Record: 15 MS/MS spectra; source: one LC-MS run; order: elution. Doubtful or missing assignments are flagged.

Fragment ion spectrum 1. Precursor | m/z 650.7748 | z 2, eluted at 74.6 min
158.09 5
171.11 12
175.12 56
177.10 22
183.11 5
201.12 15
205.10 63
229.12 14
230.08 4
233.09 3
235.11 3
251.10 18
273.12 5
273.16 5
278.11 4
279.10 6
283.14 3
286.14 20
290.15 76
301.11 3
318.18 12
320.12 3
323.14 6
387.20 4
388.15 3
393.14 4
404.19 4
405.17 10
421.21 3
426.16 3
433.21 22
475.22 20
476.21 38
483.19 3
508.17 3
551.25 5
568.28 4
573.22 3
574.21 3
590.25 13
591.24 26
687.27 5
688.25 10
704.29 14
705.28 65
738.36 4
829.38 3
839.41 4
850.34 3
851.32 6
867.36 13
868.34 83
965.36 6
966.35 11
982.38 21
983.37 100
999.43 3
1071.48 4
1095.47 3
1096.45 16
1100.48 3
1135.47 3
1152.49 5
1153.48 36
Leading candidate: FGLDYNDAN(deam)DR
Estimated probability: 99%
Peak assignments: 175.12 is y(1) | 290.15 is y(2) | 405.17 is y(3) | 476.21 is y(4) | 591.24 is y(5) | 705.28 is y(6) | 868.34 is y(7) | 983.37 is y(8) | 1096.45 is y(9) | 1153.48 is y(10) | 205.10 is b(2) | 318.18 is b(3) | 433.21 is b(4) | 158.09 is y(1)-NH3 | 273.12 is y(2)-NH3 | 388.15 is y(3)-NH3 | 573.22 is y(5)-H2O | 574.21 is y(5)-NH3 | 687.27 is y(6)-H2O | 688.25 is y(6)-NH3 | 850.34 is y(7)-H2O | 851.32 is y(7)-NH3 | 426.16 is y(7)-NH3++ | 965.36 is y(8)-H2O | 966.35 is y(8)-NH3 | 483.19 is y(8)-H2O++ | 1135.47 is y(10)-H2O | 177.10 is a(2) | 171.11 is int(GL) | 201.12 is int(LD-CO) | 229.12 is int(LD) | 230.08 is int(ND) | 251.10 is int(DY-CO) | 278.11 is int(YN) | 279.10 is int(DY) | 286.14 is int(GLD) | 301.11 is int(NDA) | 393.14 is int(DYN) | 508.17 is int(DYND)

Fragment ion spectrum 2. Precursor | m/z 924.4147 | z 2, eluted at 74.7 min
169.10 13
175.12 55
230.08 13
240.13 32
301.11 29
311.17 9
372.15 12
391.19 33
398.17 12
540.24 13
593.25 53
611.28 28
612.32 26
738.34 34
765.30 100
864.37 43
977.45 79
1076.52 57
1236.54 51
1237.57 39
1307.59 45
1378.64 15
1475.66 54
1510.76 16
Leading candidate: AAGGDPAAC(cam)VLVGDSDTDR as its M+1 isotope
Estimated probability: 99%
Peak assignments: 175.12 is y(1) | 391.19 is y(3) | 593.25 is y(5) | 765.30 is y(7) | 864.37 is y(8) | 977.45 is y(9) | 1076.52 is y(10) | 1236.54 is y(11) | 1307.59 is y(12) | 1378.64 is y(13) | 1475.66 is y(14) | 738.34 is y(14)++ | 372.15 is b(5) | 540.24 is b(7) | 611.28 is b(8) | 169.10 is int(PA) | 230.08 is int(GGD) | 240.13 is int(PAA) | 301.11 is int(AGGD)

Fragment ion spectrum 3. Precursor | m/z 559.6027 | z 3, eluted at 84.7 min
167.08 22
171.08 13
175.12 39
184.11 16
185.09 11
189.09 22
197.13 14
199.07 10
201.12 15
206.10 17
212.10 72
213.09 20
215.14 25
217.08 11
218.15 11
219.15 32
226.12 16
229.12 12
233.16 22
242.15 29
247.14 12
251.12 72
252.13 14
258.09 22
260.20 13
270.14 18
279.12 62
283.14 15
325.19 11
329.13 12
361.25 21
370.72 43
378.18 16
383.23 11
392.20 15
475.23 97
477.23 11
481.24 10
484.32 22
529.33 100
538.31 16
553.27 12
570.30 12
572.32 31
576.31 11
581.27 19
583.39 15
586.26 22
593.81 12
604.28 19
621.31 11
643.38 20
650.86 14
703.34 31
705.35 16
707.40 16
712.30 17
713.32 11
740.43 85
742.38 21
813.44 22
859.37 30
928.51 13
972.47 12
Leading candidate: GAESHVMFIVEPC(cam)AK as its M+2 isotope
Estimated probability: 99%
Peak assignments: 218.15 is y(2) | 378.18 is y(3) | 475.23 is y(4) | 604.28 is y(5) | 703.34 is y(6) | 581.27 is b(6) | 712.30 is b(7) | 859.37 is b(8) | 972.47 is b(9) | 201.12 is y(2)-NH3 | 586.26 is y(5)-H2O | 553.27 is a(6)

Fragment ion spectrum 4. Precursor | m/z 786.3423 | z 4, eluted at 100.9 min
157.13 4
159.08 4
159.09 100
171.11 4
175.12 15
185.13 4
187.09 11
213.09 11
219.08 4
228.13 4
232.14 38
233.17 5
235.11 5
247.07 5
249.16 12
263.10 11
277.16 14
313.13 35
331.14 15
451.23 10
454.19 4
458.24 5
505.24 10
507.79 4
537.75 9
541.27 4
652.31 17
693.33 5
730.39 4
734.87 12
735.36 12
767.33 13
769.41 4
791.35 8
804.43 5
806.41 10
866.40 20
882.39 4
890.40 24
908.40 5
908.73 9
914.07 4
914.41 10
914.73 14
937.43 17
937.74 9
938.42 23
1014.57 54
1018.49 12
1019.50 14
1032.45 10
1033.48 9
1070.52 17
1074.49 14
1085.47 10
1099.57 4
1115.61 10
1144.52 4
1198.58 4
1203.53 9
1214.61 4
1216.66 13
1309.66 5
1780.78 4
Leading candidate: GSWAGAMGHTQFMPTSYQEHAVDFTGDGR as its M+1 isotope
Estimated probability: 70%
Not ruled out: GSWAGAMGHTQ(deam)FMPTSYQEHAVDFTGDGR (20%)
The 1 Da shift has two readings: isotope or deamidation.
Peak assignments (best match): 175.12 is y(1) | 232.14 is y(2) | 505.24 is y(5) | 652.31 is y(6) | 767.33 is y(7) | 866.40 is y(8) | 937.43 is y(9) | 1074.49 is y(10) | 537.75 is y(10)++ | 1203.53 is y(11) | 791.35 is y(14)++ | 890.40 is y(16)++ | 914.07 is y(25)+++ | 937.74 is y(26)+++ | 331.14 is b(3) | 313.13 is b(3)-H2O | 171.11 is int(AV) | 235.11 is int(DF-CO) | 263.10 is int(DF) | 159.09 is imm. W | 914.41 is y(25)+++ isotope

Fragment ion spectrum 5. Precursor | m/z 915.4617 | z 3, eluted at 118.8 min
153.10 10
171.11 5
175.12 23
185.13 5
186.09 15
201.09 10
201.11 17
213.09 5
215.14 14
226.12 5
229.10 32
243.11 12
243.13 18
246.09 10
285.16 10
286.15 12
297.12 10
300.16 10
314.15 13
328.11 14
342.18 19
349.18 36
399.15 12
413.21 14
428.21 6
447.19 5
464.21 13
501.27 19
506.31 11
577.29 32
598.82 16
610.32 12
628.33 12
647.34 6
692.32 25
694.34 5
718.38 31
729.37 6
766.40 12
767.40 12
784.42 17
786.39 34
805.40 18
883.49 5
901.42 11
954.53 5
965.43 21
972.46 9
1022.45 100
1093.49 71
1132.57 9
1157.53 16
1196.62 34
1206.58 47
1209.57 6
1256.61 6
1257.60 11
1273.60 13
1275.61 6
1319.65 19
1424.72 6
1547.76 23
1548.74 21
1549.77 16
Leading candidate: LEGQTVGVVANQPMILAGC(cam)LDIDSSR as its M+1 isotope
Estimated probability: 99%
Peak assignments: 175.12 is y(1) | 349.18 is y(3) | 464.21 is y(4) | 577.29 is y(5) | 692.32 is y(6) | 805.40 is y(7) | 965.43 is y(8) | 1022.45 is y(9) | 1093.49 is y(10) | 1206.58 is y(11) | 1319.65 is y(12) | 1547.76 is y(14) | 243.13 is b(2) | 300.16 is b(3) | 428.21 is b(4) | 628.33 is b(6) | 784.42 is b(8) | 883.49 is b(9) | 954.53 is b(10) | 1196.62 is b(12) | 1424.72 is b(14) | 447.19 is y(4)-NH3 | 610.32 is b(6)-H2O | 766.40 is b(8)-H2O | 767.40 is b(8)-NH3 | 215.14 is a(2) | 171.11 is int(VA) | 185.13 is int(LA) | 186.09 is int(GQ) | 201.11 is int(PM-CO) | 226.12 is int(QP) | 229.10 is int(PM) | 243.11 is int(NQ) | 285.16 is int(VAN) | 314.15 is int(ANQ) | 413.21 is int(VANQ)

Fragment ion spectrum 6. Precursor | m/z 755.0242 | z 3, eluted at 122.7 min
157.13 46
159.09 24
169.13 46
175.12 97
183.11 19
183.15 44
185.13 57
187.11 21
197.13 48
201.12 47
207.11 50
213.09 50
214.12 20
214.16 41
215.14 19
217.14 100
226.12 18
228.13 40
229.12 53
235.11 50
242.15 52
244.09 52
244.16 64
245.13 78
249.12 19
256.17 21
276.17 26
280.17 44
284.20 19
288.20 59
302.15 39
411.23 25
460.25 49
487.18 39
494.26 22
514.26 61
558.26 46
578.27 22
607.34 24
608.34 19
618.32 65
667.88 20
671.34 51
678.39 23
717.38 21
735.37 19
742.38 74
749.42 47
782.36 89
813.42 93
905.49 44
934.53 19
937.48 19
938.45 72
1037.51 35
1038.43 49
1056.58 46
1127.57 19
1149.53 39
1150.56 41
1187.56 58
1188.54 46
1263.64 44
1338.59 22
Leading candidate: YAMSVNQDEVEALAALM(ox)TYK
Estimated probability: 90%
Peak assignments: 411.23 is y(3) | 558.26 is y(4) | 671.34 is y(5) | 742.38 is y(6) | 813.42 is y(7) | 735.37 is y(13)++ | 235.11 is b(2) | 1038.43 is b(9) | 494.26 is y(4)-CH4SO | 607.34 is y(5)-CH4SO | 749.42 is y(7)-CH4SO | 207.11 is a(2)

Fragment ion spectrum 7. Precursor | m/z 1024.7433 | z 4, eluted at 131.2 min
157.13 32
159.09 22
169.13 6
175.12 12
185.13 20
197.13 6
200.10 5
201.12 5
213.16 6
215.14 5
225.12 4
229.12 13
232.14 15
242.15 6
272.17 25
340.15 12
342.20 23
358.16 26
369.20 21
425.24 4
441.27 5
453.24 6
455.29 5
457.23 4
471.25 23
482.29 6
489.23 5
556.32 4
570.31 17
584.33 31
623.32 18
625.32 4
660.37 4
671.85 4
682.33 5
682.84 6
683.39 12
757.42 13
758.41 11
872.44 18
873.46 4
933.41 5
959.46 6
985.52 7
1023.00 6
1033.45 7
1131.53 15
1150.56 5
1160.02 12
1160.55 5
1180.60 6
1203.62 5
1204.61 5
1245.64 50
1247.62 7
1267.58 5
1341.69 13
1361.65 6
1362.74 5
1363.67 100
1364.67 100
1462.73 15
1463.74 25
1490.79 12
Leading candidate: AIADNVAMLHGGVIQWTGPVAQ(deam)MDDSGDPYLDQFIHGR
Estimated probability: 50%
Not ruled out: AIADNVAMLHGGVIQWTGPVAQMDDSGDPYLDQFIHGR as its M+1 isotope (40%)
The 1 Da shift has two readings: isotope or deamidation.
Peak assignments (best match): 175.12 is y(1) | 232.14 is y(2) | 369.20 is y(3) | 482.29 is y(4) | 757.42 is y(6) | 872.44 is y(7) | 985.52 is y(8) | 1245.64 is y(10) | 623.32 is y(10)++ | 933.41 is y(16)++ | 1033.45 is y(18)++ | 1131.53 is y(20)++ | 1160.02 is y(21)++ | 185.13 is b(2) | 1150.56 is b(12) | 625.32 is b(13)++ | 1362.74 is b(14) | 1490.79 is b(15) | 157.13 is a(2) | 489.23 is int(DPYL) | 159.09 is imm. W

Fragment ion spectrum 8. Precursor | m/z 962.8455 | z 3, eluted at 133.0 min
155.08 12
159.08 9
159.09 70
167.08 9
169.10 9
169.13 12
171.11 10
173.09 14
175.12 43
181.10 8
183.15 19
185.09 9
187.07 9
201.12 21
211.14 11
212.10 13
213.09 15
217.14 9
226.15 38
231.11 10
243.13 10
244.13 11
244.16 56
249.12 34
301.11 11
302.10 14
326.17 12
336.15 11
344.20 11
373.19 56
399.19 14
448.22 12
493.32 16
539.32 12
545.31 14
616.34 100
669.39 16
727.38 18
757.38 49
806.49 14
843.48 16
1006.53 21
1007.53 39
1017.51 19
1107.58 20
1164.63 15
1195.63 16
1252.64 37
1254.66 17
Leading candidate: FTLEAPKPGLIETFSFTYVQPFQPK as its M+1 isotope
Estimated probability: 90%
Peak assignments: 244.16 is y(2) | 616.34 is y(5) | 843.48 is y(7) | 1006.53 is y(8) | 1107.58 is y(9) | 1254.66 is y(10) | 249.12 is b(2) | 226.15 is y(2)-H2O | 727.38 is y(6)-NH3 | 231.11 is b(2)-H2O | 344.20 is b(3)-H2O | 336.15 is int(TFS) | 373.19 is int(QPF) | 1007.53 is y(8) isotope

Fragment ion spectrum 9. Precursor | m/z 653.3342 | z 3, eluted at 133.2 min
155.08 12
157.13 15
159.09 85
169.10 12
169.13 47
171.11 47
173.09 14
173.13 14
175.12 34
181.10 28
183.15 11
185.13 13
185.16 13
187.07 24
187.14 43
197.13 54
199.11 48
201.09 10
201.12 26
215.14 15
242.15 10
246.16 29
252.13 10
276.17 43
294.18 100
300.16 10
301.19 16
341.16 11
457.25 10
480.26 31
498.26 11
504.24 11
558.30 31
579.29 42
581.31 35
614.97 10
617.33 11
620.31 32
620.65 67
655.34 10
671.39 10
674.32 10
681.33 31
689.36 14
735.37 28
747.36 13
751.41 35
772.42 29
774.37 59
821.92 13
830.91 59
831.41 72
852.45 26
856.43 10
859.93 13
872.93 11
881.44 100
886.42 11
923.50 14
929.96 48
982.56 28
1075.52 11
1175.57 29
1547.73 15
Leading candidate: VPTLGESVTEATVATWFK plus a sodium ion in place of a proton (+21.982 Da), site not determined
Estimated probability: 90%
Peak assignments: 294.18 is y(2) | 480.26 is y(3) | 581.31 is y(4) | 751.41 is y(6) | 852.45 is y(7) | 923.50 is y(8) | 1175.57 is y(10) | 681.33 is y(12)++ | 1547.73 is y(14) | 774.37 is y(14)++ | 830.91 is y(15)++ | 881.44 is y(16)++ | 929.96 is y(17)++ | 620.31 is y(17)+++ | 197.13 is b(2) | 579.29 is y(10)-H2O++ | 872.93 is y(16)-NH3++ | 169.13 is a(2) | 155.08 is int(AT-H2O) | 171.11 is int(LG) | 173.09 is int(AT) | 173.13 is int(VT-CO) | 181.10 is int(PT-H2O) | 187.07 is int(GE) | 187.14 is int(TL-CO) | 199.11 is int(PT) | 201.12 is int(VT) | 215.14 is int(TL) | 300.16 is int(LGE) | 498.26 is int(PTLGE) | 159.09 is imm. W | 620.65 is y(17)+++ isotope | 831.41 is y(15)++ isotope

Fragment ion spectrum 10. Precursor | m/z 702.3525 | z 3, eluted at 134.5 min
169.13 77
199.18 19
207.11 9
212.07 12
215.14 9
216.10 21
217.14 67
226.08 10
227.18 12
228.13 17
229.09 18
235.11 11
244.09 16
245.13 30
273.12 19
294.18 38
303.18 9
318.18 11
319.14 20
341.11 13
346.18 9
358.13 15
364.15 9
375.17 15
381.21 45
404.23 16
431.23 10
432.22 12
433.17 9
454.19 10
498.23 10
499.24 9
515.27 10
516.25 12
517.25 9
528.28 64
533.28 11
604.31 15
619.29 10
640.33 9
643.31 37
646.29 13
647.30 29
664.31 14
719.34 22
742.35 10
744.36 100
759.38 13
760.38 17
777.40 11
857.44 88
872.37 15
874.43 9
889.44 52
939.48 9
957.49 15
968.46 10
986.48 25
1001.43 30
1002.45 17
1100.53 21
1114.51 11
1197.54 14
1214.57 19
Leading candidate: LMTNGFLLNNELTDFSFK as its M+1 isotope
Estimated probability: 99%
Peak assignments: 294.18 is y(2) | 381.21 is y(3) | 528.28 is y(4) | 643.31 is y(5) | 744.36 is y(6) | 857.44 is y(7) | 986.48 is y(8) | 1100.53 is y(9) | 1214.57 is y(10) | 245.13 is b(2) | 346.18 is b(3) | 517.25 is b(5) | 664.31 is b(6) | 777.40 is b(7) | 1197.54 is y(10)-NH3 | 759.38 is b(7)-H2O | 217.14 is a(2) | 318.18 is a(3) | 199.18 is int(LL-CO) | 207.11 is int(FS-CO) | 215.14 is int(LT) | 216.10 is int(TN) | 226.08 is int(NE-H2O) | 227.18 is int(LL) | 228.13 is int(LN) | 229.09 is int(NN) | 235.11 is int(FS) | 244.09 is int(NE) | 273.12 is int(TNG) | 319.14 is int(NGF) | 358.13 is int(NNE) | 364.15 is int(TDF) | 432.22 is int(NGFL)

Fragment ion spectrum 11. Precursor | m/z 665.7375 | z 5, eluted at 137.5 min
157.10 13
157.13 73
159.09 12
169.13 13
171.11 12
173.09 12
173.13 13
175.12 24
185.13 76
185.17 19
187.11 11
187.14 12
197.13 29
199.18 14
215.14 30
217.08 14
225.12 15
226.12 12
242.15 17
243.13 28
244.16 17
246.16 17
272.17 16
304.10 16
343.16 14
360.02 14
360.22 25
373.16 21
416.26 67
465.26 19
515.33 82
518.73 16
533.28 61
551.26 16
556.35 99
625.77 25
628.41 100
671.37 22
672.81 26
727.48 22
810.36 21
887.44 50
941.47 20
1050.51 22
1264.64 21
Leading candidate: IALEGKPC(cam)ASMADLLTGMTVLTYSEDPVAAAK as its M+1 isotope
Estimated probability: 90%
Peak assignments: 360.22 is y(4) | 556.35 is y(6) | 671.37 is y(7) | 887.44 is y(9) | 1050.51 is y(10) | 1264.64 is y(12) | 185.13 is b(2) | 672.81 is b(13)++ | 157.13 is a(2) | 242.15 is int(VAA)

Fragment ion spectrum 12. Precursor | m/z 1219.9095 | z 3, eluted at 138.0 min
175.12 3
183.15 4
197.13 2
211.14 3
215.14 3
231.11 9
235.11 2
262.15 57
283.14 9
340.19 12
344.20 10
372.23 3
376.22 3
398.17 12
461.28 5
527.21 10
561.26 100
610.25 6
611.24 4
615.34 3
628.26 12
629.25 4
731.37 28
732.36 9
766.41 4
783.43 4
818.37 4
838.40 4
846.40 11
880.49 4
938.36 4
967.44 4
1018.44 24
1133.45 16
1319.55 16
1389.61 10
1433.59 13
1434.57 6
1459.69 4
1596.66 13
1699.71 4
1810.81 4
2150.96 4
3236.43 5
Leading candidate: FTLVYLAAPGQDETPLELTYNWDGDDGLPSDSR as its M+2 isotope
Estimated probability: 80%
Not ruled out: FTLVYLAAPGQ(deam)DETPLELTYNWDGDDGLPSDSR as its M+1 isotope (10%)
The 1 Da shift has two readings: isotope or deamidation.
Peak assignments (best match): 175.12 is y(1) | 262.15 is y(2) | 561.26 is y(5) | 731.37 is y(7) | 846.40 is y(8) | 1018.44 is y(10) | 1319.55 is y(12) | 1433.59 is y(13) | 1596.66 is y(14) | 461.28 is b(4) | 231.11 is b(2)-H2O | 344.20 is b(3)-H2O | 183.15 is int(PL-CO) | 197.13 is int(TL-H2O) | 211.14 is int(PL) | 215.14 is int(TL) | 283.14 is int(PGQ) | 340.19 is int(PLE) | 376.22 is int(LVY) | 398.17 is int(PGQD) | 527.21 is int(PGQDE) | 628.26 is int(PGQDET)

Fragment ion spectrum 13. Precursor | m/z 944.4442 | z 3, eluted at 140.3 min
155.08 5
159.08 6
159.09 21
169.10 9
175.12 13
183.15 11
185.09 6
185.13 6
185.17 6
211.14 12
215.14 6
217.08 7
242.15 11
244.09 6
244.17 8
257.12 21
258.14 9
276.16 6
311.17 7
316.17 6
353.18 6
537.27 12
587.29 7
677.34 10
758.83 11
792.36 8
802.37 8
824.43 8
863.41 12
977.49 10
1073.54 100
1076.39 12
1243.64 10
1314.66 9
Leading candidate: SPIDMAC(cam)WDIAGQAAGLPIADLMGGGSR as its M+1 isotope
Estimated probability: 75%
Not ruled out: SPIDMAC(cam)WDIAGQ(deam)AAGLPIADLMGGGSR (15%)
The 1 Da shift has two readings: isotope or deamidation.
Peak assignments (best match): 175.12 is y(1) | 677.34 is y(7) | 792.36 is y(8) | 863.41 is y(9) | 1073.54 is y(11) | 537.27 is y(11)++ | 1243.64 is y(13) | 185.09 is b(2) | 183.15 is int(PI-CO) | 185.13 is int(IA) | 211.14 is int(PI) | 242.15 is int(IAG) | 257.12 is int(AGQ) | 159.09 is imm. W

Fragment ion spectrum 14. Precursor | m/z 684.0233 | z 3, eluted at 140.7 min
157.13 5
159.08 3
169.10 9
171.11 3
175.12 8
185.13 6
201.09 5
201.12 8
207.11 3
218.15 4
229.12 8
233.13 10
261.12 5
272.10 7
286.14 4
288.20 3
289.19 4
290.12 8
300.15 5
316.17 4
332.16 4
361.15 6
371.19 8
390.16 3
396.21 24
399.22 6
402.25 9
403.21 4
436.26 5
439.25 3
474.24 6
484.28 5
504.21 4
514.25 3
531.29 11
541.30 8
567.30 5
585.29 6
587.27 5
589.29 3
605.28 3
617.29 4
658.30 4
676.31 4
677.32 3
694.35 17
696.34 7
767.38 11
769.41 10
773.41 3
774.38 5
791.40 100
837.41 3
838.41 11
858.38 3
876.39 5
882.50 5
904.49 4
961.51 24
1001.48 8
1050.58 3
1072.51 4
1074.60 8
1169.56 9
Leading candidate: ASMALMAAEVLGIPYENIR as its M+1 isotope
Estimated probability: 99%
Peak assignments: 175.12 is y(1) | 288.20 is y(2) | 402.25 is y(3) | 531.29 is y(4) | 694.35 is y(5) | 791.40 is y(6) | 396.21 is y(6)++ | 904.49 is y(7) | 961.51 is y(8) | 1074.60 is y(9) | 159.08 is b(2) | 290.12 is b(3) | 361.15 is b(4) | 474.24 is b(5) | 605.28 is b(6) | 676.31 is b(7) | 876.39 is b(9) | 677.32 is y(5)-NH3 | 774.38 is y(6)-NH3 | 587.27 is b(6)-H2O | 658.30 is b(7)-H2O | 858.38 is b(9)-H2O | 157.13 is int(AL-CO) | 171.11 is int(LG) | 185.13 is int(AL) | 201.09 is int(AE) | 201.12 is int(EV-CO) | 229.12 is int(EV) | 233.13 is int(PY-CO) | 261.12 is int(PY) | 300.15 is int(AEV) | 316.17 is int(MAL) | 371.19 is int(AAEV) | 390.16 is int(PYE) | 399.22 is int(EVLG) | 504.21 is int(PYEN) | 617.29 is int(PYENI)

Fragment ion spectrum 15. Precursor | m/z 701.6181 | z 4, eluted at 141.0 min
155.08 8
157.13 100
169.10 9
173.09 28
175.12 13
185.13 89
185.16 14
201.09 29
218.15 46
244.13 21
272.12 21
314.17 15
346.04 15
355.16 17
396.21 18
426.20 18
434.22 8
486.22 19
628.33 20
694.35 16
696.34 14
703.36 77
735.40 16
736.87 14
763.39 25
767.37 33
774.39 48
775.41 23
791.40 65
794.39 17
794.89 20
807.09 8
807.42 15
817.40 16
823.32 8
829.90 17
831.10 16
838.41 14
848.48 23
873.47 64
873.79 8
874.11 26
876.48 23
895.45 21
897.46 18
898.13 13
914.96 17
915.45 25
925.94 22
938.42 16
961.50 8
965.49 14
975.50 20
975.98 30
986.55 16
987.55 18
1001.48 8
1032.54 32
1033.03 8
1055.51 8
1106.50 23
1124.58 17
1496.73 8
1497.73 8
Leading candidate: not identified

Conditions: Species in the dataset: Alteromonas macleodii and Ruegeria pomeroyi DSS-3. Experimental condition: strain: DSS-3; material: cells; medium: acetate. Proteins were subjected to digestion with trypsin. Measured on Orbitrap Fusion.